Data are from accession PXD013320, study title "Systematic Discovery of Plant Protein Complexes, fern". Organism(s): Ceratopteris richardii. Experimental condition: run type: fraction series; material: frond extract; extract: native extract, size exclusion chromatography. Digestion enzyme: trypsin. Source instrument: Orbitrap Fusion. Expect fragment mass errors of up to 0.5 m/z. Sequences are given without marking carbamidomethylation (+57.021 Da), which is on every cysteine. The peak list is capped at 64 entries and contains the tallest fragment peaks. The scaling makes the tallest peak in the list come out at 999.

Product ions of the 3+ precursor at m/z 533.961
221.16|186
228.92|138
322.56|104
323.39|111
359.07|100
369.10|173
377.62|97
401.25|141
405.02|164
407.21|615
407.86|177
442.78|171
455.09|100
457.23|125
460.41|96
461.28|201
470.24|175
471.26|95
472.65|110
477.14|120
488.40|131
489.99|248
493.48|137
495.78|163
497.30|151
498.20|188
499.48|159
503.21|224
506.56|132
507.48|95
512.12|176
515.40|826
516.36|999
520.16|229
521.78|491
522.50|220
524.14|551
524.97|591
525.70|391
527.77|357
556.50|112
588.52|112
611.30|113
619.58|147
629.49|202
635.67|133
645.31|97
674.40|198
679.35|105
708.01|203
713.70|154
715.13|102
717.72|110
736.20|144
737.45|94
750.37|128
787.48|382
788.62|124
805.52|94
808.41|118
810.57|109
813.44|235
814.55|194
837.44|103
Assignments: 407.21 is y7++, 442.78 is b8++, 588.52 is y4, 645.31 is y5, 674.40 is b6, 708.01 is y12++, 713.70 is b13++, 787.48 is b7, 788.62 is b7 isotope, 813.44 is y7
Match: KGDM(ox)IILPAGIYHR
How sure: 99%
Modifications: oxidation on M4
Chemical formula: C72H118N20O19S
Monoisotopic mass: 1598.8603 Da
Share of listed intensity explained: 17%
Backbone bonds with an ion: 7 of 13
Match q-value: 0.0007
Protein match: Acireductone dioxygenase (KP509_16G065600, A0A8T2T361)
Residues: 140-153
Protein's organism: Ceratopteris richardii
Observed mass: 1598.861 Da